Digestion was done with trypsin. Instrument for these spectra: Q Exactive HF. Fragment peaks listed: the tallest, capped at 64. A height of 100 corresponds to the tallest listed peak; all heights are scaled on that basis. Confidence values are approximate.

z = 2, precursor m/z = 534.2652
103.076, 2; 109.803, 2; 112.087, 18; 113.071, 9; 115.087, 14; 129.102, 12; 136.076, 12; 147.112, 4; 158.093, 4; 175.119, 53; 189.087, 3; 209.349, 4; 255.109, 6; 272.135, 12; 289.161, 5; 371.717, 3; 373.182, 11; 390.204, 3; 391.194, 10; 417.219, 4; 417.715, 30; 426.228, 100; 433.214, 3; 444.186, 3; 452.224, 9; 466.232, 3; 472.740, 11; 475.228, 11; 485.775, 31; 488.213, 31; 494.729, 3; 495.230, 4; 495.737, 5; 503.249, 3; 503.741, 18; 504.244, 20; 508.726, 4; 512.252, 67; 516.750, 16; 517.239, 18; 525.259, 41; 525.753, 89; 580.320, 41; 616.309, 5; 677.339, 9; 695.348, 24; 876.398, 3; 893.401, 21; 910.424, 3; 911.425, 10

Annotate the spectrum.
imm R-17 112.087, imm Y 136.076, y(1)-17 158.093, y(1) 175.119, a(2) 189.087, y(2)-17 272.135, y(2) 289.161, b(3) 373.182, y(6)-18(2+) 417.219, y(6)-17(2+) 417.715, y(6)(2+) 426.228, y(3) 452.224, y(7)-17(2+) 475.228, b(4) 488.213, precursor-18(2+) 525.259, precursor-17(2+) 525.753, y(4) 580.320, b(5) 616.309, y(5)-18 677.339, y(5) 695.348, b(7)-17 876.398, b(7) 893.401

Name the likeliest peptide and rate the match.
1. TDRDKYNR, 99%

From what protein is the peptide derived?
Ubiquitin-conjugating enzyme E2 D3 (UBE2D3, P61077), residues 129 to 136.

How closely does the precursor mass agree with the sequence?
From the calculated m/z, 534.2651, an error of +0.3 ppm follows.

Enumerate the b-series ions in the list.
b3, b4, b5 and b7.